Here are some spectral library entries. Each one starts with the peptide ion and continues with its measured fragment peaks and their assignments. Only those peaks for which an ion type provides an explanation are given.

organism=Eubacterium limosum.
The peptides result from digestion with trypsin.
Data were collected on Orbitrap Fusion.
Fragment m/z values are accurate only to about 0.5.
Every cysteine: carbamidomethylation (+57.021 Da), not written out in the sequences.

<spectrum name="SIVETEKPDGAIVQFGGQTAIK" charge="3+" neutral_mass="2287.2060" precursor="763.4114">
<Mz>260.2 432.3 475.4 581.4 617.3 620.9 659.3 670.4 674.4 675.4 725.4 734.5 787.4 799.0 808.1 821.4 822.4 836.6 865.1 949.5 950.4 979.6 995.2 1006.2 1015.1 1044.7 1048.6 1062.7 1071.7 1127.6 1128.5 1240.6 1241.6 1339.7 1340.7</Mz>
<rel_int>6 10 8 12 13 14 6 29 62 18 6 45 6 11 58 46 23 15 6 28 12 14 9 15 44 12 8 17 100 8 6 16 10 6 6</rel_int>
<ann>"y2" "y4" "y9^2" "y11^2" "y6" "b12^2 or y18^3" "b6" "b13^2" "y7" "y7 iso1" "b14-H2O^2" "b14^2 or y21^3" "b7" "b15-H2O^2" "b15^2" "y8" "y8 iso1" "b16^2" "b17^2" "y9" "y9 iso1" "b19^2" "y19^2" "b20-H2O^2" "b20^2" "y20^2" "y10" "b21-H2O^2" "b21^2" "b11" "b11 iso1" "b12" "b12 iso1" "b13" "b13 iso1"</ann>
</spectrum>
Estimated probability: 99%

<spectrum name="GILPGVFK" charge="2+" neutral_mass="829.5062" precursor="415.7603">
<Mz>143.1 171.1 284.2 294.2 330.9 381.3 406.9 547.4 548.4 660.4 661.5 684.4</Mz>
<rel_int>25 31 43 1 30 1 5 87 21 100 38 2</rel_int>
<ann>"a2" "b2" "b3" "y2" "y6^2" "b4" "p-H2O^2" "y5" "y5 iso1" "y6" "y6 iso1" "b7"</ann>
</spectrum>
Estimated probability: 99%

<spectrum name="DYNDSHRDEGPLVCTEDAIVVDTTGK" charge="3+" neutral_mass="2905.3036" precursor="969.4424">
<Mz>620.5 700.3 719.3 750.0 850.6 888.2 903.5 931.5 945.3 952.3 1002.6 1018.6 1094.6 1144.1 1193.6 1200.6 1251.5 1408.7 1409.6</Mz>
<rel_int>27 52 34 67 18 49 36 41 62 100 70 26 34 24 42 21 38 76 48</rel_int>
<ann>"y6" "b12^2" "y7" "b13^2" "y16-H2O^2" "y17^2" "y9" "y25^3" "b16^2" "y18^2" "b17^2" "y10" "b19^2" "b20^2" "b21^2" "y22^2" "b22^2" "y13" "y13 iso1"</ann>
</spectrum>
Estimated probability: 99%

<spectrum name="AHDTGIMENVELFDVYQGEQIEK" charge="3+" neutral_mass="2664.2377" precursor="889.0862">
<Mz>389.3 500.4 517.4 518.5 595.5 646.5 656.1 703.4 704.4 729.5 787.1 827.6 831.4 832.5 836.6 909.0 918.1 973.1 982.1 994.5 995.5 1010.7 1068.6 1075.1 1076.6 1093.5 1139.2 1195.8 1208.7 1209.7 1260.3 1355.8 1356.7 1468.9</Mz>
<rel_int>10 4 20 4 4 9 9 63 19 18 22 16 25 12 71 9 26 8 82 46 17 10 4 39 4 7 51 49 17 7 100 8 6 4</rel_int>
<ann>"y3" "y4-NH3" "y4" "y4 iso1" "b6" "y5" "b12^2" "y6" "y6 iso1" "b13^2" "b14^2" "b15-H2O^2" "y7" "y7 iso1" "b15^2" "b16-H2O^2" "b16^2" "b17-H2O^2" "b17^2" "y8" "y8 iso1" "b18^2" "b10" "b19^2" "y9-NH3" "y9" "b20^2" "b21^2" "y10" "y10 iso1" "b22^2" "y11" "y11 iso1" "y12"</ann>
</spectrum>
Estimated probability: 99%